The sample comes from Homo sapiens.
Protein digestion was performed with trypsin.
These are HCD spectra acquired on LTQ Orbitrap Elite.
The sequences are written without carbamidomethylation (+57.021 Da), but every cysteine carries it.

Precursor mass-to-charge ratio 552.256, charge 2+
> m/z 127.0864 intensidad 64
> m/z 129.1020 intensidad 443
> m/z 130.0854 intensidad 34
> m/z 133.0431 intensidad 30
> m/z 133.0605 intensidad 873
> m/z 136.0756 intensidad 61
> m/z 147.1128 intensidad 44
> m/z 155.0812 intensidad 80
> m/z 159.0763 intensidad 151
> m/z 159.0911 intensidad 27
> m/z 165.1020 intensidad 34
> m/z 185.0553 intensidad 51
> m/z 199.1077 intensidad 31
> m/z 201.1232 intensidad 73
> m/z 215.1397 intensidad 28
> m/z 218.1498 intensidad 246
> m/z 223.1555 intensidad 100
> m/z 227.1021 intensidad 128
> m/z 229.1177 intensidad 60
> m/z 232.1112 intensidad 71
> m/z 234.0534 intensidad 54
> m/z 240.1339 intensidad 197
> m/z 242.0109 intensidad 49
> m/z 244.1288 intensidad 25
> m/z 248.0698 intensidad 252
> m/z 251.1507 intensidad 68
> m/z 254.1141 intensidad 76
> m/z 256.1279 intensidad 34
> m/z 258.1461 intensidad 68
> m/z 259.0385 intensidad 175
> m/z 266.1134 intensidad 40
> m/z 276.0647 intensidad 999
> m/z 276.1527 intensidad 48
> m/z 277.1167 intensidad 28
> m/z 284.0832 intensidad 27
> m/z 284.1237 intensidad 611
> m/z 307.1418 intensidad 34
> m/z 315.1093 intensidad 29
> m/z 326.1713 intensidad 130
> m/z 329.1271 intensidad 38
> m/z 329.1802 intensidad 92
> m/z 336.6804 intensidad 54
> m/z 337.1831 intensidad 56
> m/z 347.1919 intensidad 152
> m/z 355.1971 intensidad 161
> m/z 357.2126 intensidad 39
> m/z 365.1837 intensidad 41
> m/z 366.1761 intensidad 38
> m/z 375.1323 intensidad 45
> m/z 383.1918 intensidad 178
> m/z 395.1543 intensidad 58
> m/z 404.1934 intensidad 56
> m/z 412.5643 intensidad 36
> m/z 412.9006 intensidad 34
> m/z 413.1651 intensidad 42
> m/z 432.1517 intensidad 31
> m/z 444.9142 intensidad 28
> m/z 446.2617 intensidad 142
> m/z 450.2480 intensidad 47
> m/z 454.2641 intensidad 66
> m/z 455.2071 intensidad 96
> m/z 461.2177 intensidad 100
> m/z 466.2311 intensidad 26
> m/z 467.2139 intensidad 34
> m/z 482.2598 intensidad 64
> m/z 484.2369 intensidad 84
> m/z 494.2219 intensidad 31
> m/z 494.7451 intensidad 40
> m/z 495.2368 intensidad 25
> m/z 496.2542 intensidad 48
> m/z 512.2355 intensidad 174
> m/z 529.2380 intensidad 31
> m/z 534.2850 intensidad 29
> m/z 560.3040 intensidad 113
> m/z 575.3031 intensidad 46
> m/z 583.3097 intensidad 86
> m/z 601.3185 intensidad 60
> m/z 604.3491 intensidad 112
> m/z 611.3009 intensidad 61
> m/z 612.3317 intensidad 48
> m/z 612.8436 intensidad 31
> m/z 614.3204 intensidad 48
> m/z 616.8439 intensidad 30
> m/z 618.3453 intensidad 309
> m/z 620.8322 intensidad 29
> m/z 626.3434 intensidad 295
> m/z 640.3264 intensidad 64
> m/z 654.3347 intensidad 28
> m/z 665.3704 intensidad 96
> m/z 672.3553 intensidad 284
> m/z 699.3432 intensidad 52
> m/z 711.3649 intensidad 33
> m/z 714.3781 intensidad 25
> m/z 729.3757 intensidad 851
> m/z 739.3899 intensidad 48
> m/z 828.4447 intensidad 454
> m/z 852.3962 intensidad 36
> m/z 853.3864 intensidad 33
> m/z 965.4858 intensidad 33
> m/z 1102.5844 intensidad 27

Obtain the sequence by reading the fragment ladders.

With a charge of 2+, the precursor at m/z 552.256 amounts to 1102.497 Da as a neutral molecule.

Beginning at water plus a proton (19.018), read the y ions from the C-terminus:
y2 218.1498: +199.1320 = perhaps A + K (order unknown)
y3 347.1919: +129.0421 = E
y4 446.2617: +99.0698 = V
y5 575.3031: +129.0414 = E
y6 672.3553: +97.0522 = P
y7 729.3757: +57.0204 = G
y8 828.4447: +99.0690 = V
Remainder from the last y ion to MH+: 275.06 = perhaps C(+57.02) + D (order unknown)

Beginning at a proton (1.007), read the b ions from the N-terminus:
b2 276.0647: +275.0574 = perhaps C(+57.02) + D (order unknown)
b3 375.1323: +99.0676 = V
b4 432.1517: +57.0194 = G

Putting the steps together: <275.0574>VGPEVE<199.1320>. This is not a full sequence.

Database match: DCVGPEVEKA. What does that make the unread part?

- DC[+57.0215]: calculated 275.058, observed 275.0574
- KA: calculated 199.132, observed 199.1320
Whole peptide: calculated 1102.496 Da, measured 1102.497.

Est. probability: 99%
Peak assignments: y2 = 218.1498, y3 = 347.1919, y4 = 446.2617, y5 = 575.3031, y6 = 672.3553, y6++ = 336.6804, y7 = 729.3757, y8 = 828.4447, y9++ = 494.7451, b2 = 276.0647, b3 = 375.1323, b4 = 432.1517, y2-NH3 = 201.1232, y3-H2O = 329.1802, y7-H2O = 711.3649, a2 = 248.0698, int(GPE-H2O) = 266.1134, int(GPE) = 284.1237, int(PEV) = 326.1713, int(VEK) = 357.2126, int(VGPE) = 383.1918, int(PEVEK) = 583.3097, imm(C(cam)) = 133.0431